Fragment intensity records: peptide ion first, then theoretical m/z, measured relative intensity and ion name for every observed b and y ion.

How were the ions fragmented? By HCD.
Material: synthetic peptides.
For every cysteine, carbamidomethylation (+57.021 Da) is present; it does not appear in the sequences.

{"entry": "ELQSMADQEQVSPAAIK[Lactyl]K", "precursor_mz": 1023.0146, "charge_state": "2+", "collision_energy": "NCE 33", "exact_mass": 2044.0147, "mzs": [147.113,243.134,347.229,371.193,458.225,460.313,531.350,589.265,602.387,660.302,699.440,775.329,786.472,885.540,903.388,1013.599,1032.430,1142.642,1270.700,1385.727,1456.764,1587.805,1674.837], "intensities": [0.079,0.108,0.929,0.176,0.111,0.370,0.317,0.053,0.061,0.052,1.000,0.034,0.964,0.298,0.042,0.206,0.068,0.260,0.162,0.304,0.293,0.065,0.105], "label": ["y1","b2","y2","b3","b4","y3","y4","b5","y5","b6","y6","b7","y7","y8","b8","y9","b9","y10","y11","y12","y13","y14","y15"]}

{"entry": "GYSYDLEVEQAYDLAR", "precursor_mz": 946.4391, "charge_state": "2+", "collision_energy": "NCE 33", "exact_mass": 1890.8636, "mzs": [175.119,221.092,246.156,308.124,359.240,471.187,474.267,586.214,637.330,699.298,708.367,828.341,836.426,965.469,1064.537,1193.580,1306.664,1421.691,1584.754,1671.786], "intensities": [0.250,0.281,0.107,0.245,0.430,0.012,0.168,0.065,0.196,0.035,0.311,0.039,0.393,0.950,1.000,0.886,0.441,0.463,0.098,0.065], "label": ["y1","b2","y2","b3","y3","b4","y4","b5","y5","b6","y6","b7","y7","y8","y9","y10","y11","y12","y13","y14"]}

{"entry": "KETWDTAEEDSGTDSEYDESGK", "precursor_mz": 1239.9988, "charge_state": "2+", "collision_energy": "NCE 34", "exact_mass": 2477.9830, "mzs": [147.113,204.134,1944.762], "intensities": [0.448,1.000,0.388], "label": ["y1","y2","b17"]}

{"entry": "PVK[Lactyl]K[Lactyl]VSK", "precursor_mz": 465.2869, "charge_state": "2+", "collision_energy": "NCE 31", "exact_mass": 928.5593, "mzs": [147.113,197.128,234.145,333.213,397.245,533.329,597.361,696.429,733.445,783.461,832.514], "intensities": [0.340,0.690,0.455,0.423,0.202,0.241,0.154,0.089,1.000,0.033,0.479], "label": ["y1","b2","y2","y3","b3","y4","b4","b5","y5","b6","y6"]}

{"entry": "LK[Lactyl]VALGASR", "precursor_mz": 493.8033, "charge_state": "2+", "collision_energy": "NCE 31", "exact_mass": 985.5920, "mzs": [175.119,262.151,314.207,333.188,390.210,413.276,437.261,484.313,503.294,574.331,597.397,673.399,725.456,873.515], "intensities": [0.259,0.040,0.554,0.010,0.222,0.187,0.102,0.028,0.220,0.560,0.004,1.000,0.003,0.122], "label": ["y1","y2","b2","y3","y4","b3","y8^2+","b4","y5","y6","b5","y7","b7","y8"]}

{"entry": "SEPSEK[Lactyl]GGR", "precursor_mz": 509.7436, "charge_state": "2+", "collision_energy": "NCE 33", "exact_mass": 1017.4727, "mzs": [175.119,217.082,232.140,289.162,401.167,489.278,530.209,618.321,844.368], "intensities": [0.511,0.101,0.077,0.584,0.057,1.000,0.068,0.687,0.472], "label": ["y1","b2","y2","y3","b4","y4","b5","y5","b8"]}

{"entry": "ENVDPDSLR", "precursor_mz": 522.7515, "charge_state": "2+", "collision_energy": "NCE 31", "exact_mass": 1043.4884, "mzs": [175.119,244.093,288.203,294.161,343.161,351.674,375.235,401.209,458.188,458.230,490.262,587.315,702.342,801.410,915.453], "intensities": [1.000,0.140,0.061,0.110,0.028,0.011,0.115,0.035,0.009,0.113,0.058,0.767,0.236,0.138,0.032], "label": ["y1","b2","y2","y5^2+","b3","y6^2+","y3","y7^2+","b4","y8^2+","y4","y5","y6","y7","y8"]}

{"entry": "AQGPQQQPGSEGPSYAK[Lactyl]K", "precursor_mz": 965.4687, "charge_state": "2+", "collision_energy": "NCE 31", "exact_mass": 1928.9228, "mzs": [147.113,200.103,257.124,347.229,354.177,418.266,482.236,548.269,581.329,596.796,610.294,668.361,738.353,765.414,822.436,835.406,837.410,865.921,892.416,892.427,951.478,1038.510,1095.532,1108.502,1165.523,1192.584,1262.576,1320.643,1448.702,1730.834,1783.825], "intensities": [0.138,0.098,0.125,0.241,0.104,0.106,0.187,0.002,0.045,0.014,0.150,0.022,0.172,0.089,0.208,0.032,0.079,0.119,0.003,0.003,0.068,0.052,0.069,0.017,0.010,1.000,0.005,0.081,0.048,0.031,0.005], "label": ["y1","b2","b3","y2","b4","y3","b5","y10^2+","y4","y11^2+","b6","y5","b7","y6","y7","b8","y15^2+","y16^2+","b17^2+","b9","y8","y9","y10","b11","b12","y11","b13","y12","y13","y16","b17"]}

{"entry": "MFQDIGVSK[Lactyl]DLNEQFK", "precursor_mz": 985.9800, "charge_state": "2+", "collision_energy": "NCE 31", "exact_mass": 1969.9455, "mzs": [147.113,279.116,294.181,407.175,422.240,522.202,551.282,597.279,635.286,640.330,653.821,665.325,668.841,692.307,725.383,778.409,791.376,839.393,846.926,878.408,893.436,912.927,1078.524,1093.552,1180.584,1193.551,1279.653,1306.635,1336.674,1420.678,1449.758,1564.785,1677.779,1692.844], "intensities": [0.185,0.580,0.324,0.289,0.170,1.000,0.192,0.014,0.065,0.017,0.020,0.400,0.004,0.170,0.016,0.274,0.045,0.020,0.019,0.009,0.423,0.015,0.012,0.208,0.817,0.011,0.156,0.003,0.956,0.004,0.112,0.138,0.015,0.016], "label": ["y1","b2","y2","b3","y3","b4","y4","b10^2+","b5","y10^2+","b11^2+","y5","y11^2+","b6","y12^2+","y6","b7","b14^2+","y14^2+","b8","y7","b15^2+","b9","y8","y9","b10","y10","b11","y11","b12","y12","y13","b14","y14"]}

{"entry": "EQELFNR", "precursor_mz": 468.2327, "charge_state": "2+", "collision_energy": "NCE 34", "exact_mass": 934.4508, "mzs": [175.119,258.108,289.162,436.230,549.314,678.357], "intensities": [1.000,0.027,0.102,0.235,0.144,0.194], "label": ["y1","b2","y2","y3","y4","y5"]}